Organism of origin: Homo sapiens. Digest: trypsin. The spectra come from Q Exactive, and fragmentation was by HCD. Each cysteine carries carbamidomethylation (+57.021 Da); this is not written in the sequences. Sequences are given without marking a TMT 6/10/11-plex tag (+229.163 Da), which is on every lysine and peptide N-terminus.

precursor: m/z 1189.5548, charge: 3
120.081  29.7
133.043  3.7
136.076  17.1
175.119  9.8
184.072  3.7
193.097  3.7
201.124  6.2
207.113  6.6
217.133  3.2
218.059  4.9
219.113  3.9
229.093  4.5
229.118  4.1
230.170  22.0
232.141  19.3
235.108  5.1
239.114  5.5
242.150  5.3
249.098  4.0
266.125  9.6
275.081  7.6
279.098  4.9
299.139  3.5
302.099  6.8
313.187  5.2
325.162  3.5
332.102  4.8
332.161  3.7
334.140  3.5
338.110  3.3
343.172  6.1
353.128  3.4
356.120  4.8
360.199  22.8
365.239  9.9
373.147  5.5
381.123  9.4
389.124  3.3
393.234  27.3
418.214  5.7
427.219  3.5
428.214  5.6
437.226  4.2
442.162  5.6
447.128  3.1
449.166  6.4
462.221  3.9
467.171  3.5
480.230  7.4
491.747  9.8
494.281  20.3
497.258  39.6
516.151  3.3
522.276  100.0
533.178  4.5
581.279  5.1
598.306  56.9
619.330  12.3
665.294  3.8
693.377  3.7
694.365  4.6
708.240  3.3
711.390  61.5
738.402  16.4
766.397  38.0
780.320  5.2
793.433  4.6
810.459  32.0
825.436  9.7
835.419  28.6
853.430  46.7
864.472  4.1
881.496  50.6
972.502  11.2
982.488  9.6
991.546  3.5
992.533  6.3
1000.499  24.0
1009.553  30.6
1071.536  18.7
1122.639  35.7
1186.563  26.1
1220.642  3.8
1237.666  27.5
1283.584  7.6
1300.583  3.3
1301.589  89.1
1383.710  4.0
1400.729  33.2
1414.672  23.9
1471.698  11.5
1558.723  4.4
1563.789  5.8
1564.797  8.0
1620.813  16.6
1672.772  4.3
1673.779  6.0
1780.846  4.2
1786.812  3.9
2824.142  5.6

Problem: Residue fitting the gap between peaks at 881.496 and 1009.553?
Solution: Measured gap 128.057 versus residue mass 128.059: a match to glutamine (Q).

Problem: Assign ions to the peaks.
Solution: {"175.119": "y1", "232.141": "y2", "360.199": "y3", "497.258": "y4", "598.306": "y5", "711.390": "y6", "810.459": "y7", "881.496": "y8", "1009.553": "y9", "1122.639": "y10", "1237.666": "y11", "1400.729": "y12", "1563.789": "y13", "1620.813": "y14", "1780.846": "y15", "393.234": "b1", "522.276": "b2", "619.330": "b3", "766.397": "b4", "853.430": "b5", "1000.499": "b6", "1071.536": "b7", "1186.563": "b8", "1301.589": "b9", "1414.672": "b10", "1471.698": "b11", "1558.723": "b12", "1672.772": "b13", "1786.812": "b14", "343.172": "y3-NH3", "480.230": "y4-NH3", "581.279": "y5-NH3", "693.377": "y6-H2O", "694.365": "y6-NH3", "793.433": "y7-NH3", "864.472": "y8-NH3", "991.546": "y9-H2O", "992.533": "y9-NH3", "1220.642": "y11-NH3", "1383.710": "y12-NH3", "835.419": "b5-H2O", "982.488": "b6-H2O", "1283.584": "b9-H2O", "365.239": "a1", "494.281": "a2", "738.402": "a4", "825.436": "a5", "972.502": "a6", "201.124": "int(DI-CO)", "207.113": "int(FS-CO)", "218.059": "int(CG)", "219.113": "int(FA)", "229.093": "int(NN)", "229.118": "int(DI)", "235.108": "int(FS)", "239.114": "int(TH)", "242.150": "int(LQ)", "266.125": "int(HQ)", "275.081": "int(NC)", "279.098": "int(YD)", "302.099": "int(ADD)", "313.187": "int(LQA)", "332.102": "int(NCG)", "332.161": "int(PFS)", "334.140": "int(FAD)", "373.147": "int(GSNN)", "381.123": "int(CGY)", "389.124": "int(NNC)", "428.214": "int(DLQA)", "442.162": "int(YYD)", "449.166": "int(FADD)", "665.294": "int(PFSFAD)", "120.081": "imm F", "133.043": "imm C(cam)", "136.076": "imm Y", "230.170": "cleaved tag", "1564.797": "y13 iso1", "1673.779": "b13 iso1"}

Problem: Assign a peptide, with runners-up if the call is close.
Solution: YEPFSFADDIGSNNCGYYDLQAVLTHQGR
Probability correct: 0.99

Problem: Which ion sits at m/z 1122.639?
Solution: The annotation at m/z 1122.639 is y10, which stands for the last 10 residues (LQAVLTHQGR), charge 1+.

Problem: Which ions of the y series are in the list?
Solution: y1, y2, y3, y4, y5, y6, y7, y8, y9, y10, y11, y12, y13, y14 and y15.